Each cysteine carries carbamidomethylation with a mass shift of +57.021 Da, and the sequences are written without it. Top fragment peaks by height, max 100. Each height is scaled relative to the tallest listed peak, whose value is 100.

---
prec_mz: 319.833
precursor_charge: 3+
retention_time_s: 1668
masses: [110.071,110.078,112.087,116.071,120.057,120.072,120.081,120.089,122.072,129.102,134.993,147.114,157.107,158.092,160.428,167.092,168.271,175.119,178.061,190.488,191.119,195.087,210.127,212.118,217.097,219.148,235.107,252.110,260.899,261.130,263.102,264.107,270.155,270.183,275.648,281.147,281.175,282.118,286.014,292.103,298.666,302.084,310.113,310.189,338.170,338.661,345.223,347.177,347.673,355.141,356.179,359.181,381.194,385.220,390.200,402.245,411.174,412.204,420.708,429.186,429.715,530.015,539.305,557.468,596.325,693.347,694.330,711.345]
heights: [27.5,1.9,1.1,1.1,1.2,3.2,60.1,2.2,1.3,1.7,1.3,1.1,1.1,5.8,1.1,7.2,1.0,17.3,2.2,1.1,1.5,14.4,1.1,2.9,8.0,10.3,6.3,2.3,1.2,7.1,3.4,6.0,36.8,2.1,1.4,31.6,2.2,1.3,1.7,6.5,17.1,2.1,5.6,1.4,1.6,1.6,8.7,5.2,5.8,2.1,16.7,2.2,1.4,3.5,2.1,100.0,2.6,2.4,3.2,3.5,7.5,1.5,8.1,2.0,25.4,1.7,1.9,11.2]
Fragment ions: 110.07 (imm. H); 112.09 (imm. R-17); 120.08 (imm. F); 157.11 (y1-18); 158.09 (y1-17); 167.09 (internal-GH-28); 175.12 (y1); 195.09 (internal-GH); 219.15 (a2); 235.11 (internal-FD-28); 252.11 (internal-GHG); 263.10 (internal-FD); 270.16 (y5^2); 298.67 (y6^2); 310.11 (internal-DGH); 345.22 (y3); 347.18 (y7-18^2); 356.18 (y7^2); 385.22 (y4-17); 402.25 (y4); 420.71 (y8-18^2); 429.72 (y8^2); 539.31 (y5); 596.33 (y6); 693.35 (y7-18); 694.33 (y7-17); 711.35 (y7)
Sequence: VFDGHGGIR (near certain, 99%)
Modifications: none; Elemental formula: C42H64N14O12; Monoisotopic mass: 956.4828 Da; Intensity explained: 76%; Bonds covered: 7 of 8; Source protein: Integrin-linked kinase-associated serine/threonine phosphatase 2C (ILKAP, Q9H0C8); Residues: 150-158; Organism: Homo sapiens; Stretches of unproven order: G7-I8

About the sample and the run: Source organism: Homo sapiens. Fragmentation was done with HCD.